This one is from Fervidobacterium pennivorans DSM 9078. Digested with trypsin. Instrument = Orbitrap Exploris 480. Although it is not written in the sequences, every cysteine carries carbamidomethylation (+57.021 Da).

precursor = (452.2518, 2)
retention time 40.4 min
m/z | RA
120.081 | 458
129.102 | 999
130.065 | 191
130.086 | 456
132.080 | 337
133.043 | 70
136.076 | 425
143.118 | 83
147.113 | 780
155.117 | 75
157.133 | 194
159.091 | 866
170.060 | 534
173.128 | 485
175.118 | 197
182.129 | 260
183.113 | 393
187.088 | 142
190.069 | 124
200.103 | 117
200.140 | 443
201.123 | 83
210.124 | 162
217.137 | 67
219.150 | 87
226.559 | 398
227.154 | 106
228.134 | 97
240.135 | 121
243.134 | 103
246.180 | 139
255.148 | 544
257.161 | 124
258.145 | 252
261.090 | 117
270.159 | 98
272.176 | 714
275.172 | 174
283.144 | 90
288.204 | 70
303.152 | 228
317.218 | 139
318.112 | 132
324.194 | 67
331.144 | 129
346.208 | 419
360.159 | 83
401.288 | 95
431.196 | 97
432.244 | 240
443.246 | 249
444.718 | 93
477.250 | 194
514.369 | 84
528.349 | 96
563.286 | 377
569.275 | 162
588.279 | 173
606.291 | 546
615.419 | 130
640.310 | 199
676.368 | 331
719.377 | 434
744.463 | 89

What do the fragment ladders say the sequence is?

The uncharged mass of the precursor at m/z 452.2518 (2+) is 902.489 Da.

In the y series, reading runs from the C-terminus and begins at water plus a proton (19.018):
y1 147.113: +128.095 = K
y2 246.180: +99.067 = V
y3 317.218: +71.038 = A
y4 432.244: +115.026 = D
y5 563.286: +131.042 = M
y6 676.368: +113.082 = L/I
Subtracting the last y ion from MH+: 227.13 = possibly A + R, or L/I + N, or Q + V

Sequence with mass gaps: [227.13]LMDAVK. Leu and Ile weigh the same, so both are written L.

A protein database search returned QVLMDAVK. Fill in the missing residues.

227.13: QV, 227.127 by calculation
Whole peptide: calculated 902.490 Da, measured 902.489.

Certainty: 0.99
Fragment annotation: 147.113 is y(1) | 246.180 is y(2) | 317.218 is y(3) | 432.244 is y(4) | 563.286 is y(5) | 676.368 is y(6) | 228.134 is b(2) | 129.102 is y(1)-H2O | 130.086 is y(1)-NH3 | 210.124 is b(2)-H2O | 324.194 is b(3)-NH3 | 569.275 is b(5)-H2O | 640.310 is b(6)-H2O | 200.140 is a(2) | 443.246 is p-H2O++ | 318.112 is internal MDA | 360.159 is internal LMD | 431.196 is internal LMDA